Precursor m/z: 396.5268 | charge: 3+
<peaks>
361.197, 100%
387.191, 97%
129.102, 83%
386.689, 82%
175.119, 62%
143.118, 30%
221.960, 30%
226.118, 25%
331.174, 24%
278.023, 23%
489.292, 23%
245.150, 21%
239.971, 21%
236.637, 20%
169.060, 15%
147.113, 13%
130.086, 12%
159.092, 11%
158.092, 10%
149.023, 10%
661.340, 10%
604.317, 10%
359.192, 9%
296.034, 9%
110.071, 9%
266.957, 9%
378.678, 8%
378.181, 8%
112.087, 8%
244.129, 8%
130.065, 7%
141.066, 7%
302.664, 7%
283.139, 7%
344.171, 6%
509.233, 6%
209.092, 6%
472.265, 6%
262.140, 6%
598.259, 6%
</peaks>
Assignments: y1 +K 147.113, y2 +D 262.140, y3 +P 359.192, y9²⁺ 509.233, b6²⁺ 283.139, y1-H2O 129.102, y1-NH3 130.086, y2-H2O 244.129, a2 143.118, H immonium 110.071
Best match: AVAGEHTYPDK (prob. 90%)
PTMs: none
Order not fixed by the main ion series: A1-V2, A3-H6, T7-Y8

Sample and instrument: The proteins had been digested by trypsin. Instrument = Q Exactive; fragmentation = HCD.